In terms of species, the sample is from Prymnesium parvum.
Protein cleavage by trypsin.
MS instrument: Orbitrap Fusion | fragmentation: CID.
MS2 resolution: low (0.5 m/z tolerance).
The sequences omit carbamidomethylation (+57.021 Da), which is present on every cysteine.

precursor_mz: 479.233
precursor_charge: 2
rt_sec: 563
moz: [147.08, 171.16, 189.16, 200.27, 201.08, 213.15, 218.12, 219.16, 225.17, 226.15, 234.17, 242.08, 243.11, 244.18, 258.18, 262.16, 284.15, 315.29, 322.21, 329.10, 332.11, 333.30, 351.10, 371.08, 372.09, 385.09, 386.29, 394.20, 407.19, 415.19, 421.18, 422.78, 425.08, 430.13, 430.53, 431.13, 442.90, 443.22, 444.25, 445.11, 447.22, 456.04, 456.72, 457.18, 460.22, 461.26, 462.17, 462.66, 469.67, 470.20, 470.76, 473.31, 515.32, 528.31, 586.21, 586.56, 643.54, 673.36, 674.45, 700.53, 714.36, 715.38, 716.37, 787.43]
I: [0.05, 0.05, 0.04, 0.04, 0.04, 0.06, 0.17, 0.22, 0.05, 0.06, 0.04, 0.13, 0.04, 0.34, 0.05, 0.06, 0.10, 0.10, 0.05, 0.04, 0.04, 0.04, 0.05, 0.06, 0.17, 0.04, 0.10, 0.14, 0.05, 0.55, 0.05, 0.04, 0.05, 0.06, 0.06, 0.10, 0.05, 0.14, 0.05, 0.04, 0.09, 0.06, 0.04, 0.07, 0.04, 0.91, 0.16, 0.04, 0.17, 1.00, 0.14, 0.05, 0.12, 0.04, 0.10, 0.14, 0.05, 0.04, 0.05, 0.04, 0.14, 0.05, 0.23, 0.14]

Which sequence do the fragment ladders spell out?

With m/z 479.233 and charge 2+, the precursor has a neutral mass of 956.451 Da.

From a start of water plus a proton (19.018), the y ions read from the C-terminal end:
y1 147.08: +128.06 = K/Q
y2 244.18: +97.10 = P
y3 315.29: +71.11 = A
y4 386.29: +71.00 = A
y5 515.32: +129.03 = E
y6 586.21: +70.89 = A
Interval from the last y ion to the full peptide (MH+): 371.25 = an open gap

With a proton (1.007) as the starting point, the b ladder from the N-terminus reads:
b? 372.09: +371.08 = an open gap
b? 443.22: +71.13 = A
b? 714.36: +271.14 = possibly D + R (order not shown)
What remains between the final b ion and the whole peptide (MH+, less water)? 225.09 = possibly K/Q + P (order not shown)

Combined: [gap 371.08]AEAAP(K/Q). These steps give only the mass of each gap.

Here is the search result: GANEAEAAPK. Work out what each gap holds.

371.08: GANE, 371.144 by calculation
Its calculated mass is 956.456 Da, and the precursor gives 956.451.

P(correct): 0.99
Assigned peaks:
y1 147.08
y2 244.18
y3 315.29
y4 386.29
y5 515.32
y5^2 258.18
y6 586.21
y8^2 415.19
b4 372.09
b5 443.22
b8 714.36
b3-H2O 225.17
p-H2O^2 470.20
b5 isotope 444.25